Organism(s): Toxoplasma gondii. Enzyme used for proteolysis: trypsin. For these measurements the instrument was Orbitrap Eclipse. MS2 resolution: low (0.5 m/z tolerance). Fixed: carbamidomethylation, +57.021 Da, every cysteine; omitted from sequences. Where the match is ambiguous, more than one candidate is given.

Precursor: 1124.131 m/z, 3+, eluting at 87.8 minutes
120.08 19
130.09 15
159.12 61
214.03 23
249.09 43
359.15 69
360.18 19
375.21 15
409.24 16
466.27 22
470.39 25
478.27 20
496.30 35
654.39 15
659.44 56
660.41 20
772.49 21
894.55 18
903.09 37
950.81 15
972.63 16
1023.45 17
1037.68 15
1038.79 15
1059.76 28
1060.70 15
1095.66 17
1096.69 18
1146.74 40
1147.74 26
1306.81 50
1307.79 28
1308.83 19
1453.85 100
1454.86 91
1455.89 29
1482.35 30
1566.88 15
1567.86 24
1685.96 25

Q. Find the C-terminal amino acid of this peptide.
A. Lysine (K).

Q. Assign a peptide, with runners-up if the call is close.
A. TM(+15.99)CGPGGCGEFCSSNWIFCSSSLIYHPDK - 0.99

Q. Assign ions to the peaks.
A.
120.08	imm(F)
130.09	y1-NH3
159.12	imm(W)
249.09	b2
359.15	y3
360.18	y3 iso1
409.24	b3
466.27	b4
478.27	y4-H2O
496.30	y4
659.44	y5
660.41	y5 iso1
772.49	y6
894.55	b9
903.09	b16 2+
972.63	y8
1023.45	b10
1059.76	y9
1060.70	y9 iso1
1146.74	y10
1147.74	y10 iso1
1306.81	y11
1307.79	y11 iso1
1453.85	y12
1454.86	y12 iso1
1566.88	y13